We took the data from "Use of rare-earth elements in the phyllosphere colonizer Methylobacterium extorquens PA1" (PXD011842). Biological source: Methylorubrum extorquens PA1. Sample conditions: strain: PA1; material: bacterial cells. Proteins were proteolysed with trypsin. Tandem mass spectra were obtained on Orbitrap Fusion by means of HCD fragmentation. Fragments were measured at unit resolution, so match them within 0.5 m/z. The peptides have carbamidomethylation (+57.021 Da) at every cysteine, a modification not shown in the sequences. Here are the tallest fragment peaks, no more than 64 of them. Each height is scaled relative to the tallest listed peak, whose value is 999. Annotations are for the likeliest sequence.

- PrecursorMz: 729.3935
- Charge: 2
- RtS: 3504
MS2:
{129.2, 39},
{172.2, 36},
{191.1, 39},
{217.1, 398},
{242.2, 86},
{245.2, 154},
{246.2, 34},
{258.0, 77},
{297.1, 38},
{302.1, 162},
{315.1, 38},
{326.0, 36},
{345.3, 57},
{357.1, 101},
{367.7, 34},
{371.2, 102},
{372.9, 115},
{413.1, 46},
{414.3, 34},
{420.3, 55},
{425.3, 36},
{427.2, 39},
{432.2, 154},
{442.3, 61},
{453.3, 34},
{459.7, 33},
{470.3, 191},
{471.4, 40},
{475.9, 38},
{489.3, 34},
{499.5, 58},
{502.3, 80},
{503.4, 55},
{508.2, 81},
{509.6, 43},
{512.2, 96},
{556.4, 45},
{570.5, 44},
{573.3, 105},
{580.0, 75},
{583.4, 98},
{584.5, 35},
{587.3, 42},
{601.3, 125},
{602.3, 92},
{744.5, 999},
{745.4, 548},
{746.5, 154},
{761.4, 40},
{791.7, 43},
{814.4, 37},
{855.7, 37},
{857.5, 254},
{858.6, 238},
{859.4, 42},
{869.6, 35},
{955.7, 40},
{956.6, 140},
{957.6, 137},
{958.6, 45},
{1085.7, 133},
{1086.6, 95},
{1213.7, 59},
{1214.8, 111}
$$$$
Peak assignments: 420.3 y4; 744.5 y7; 372.9 y7++; 857.5 y8; 956.6 y9; 1085.7 y10; 1213.7 y12; 245.2 b2; 302.1 b3; 502.3 b5; 601.3 b6; 583.4 b6-H2O; 217.1 a2; 345.3 a4; 573.3 a6; 584.5 b6-H2O isotope; 745.4 y7 isotope; 1086.6 y10 isotope
First choice: MLGAEVIPVQSGTR - firm, 99%
Modified residues: none
Formula: C62H108N18O20S
Error: +1.1 ppm
Backbone bonds with an ion: 7 of 13
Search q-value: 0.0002
Protein: Tryptophan synthase beta chain (trpB, B7L1H4)
Location: 170-183
Taxon: Methylorubrum extorquens
Observed mass: 1456.772 Da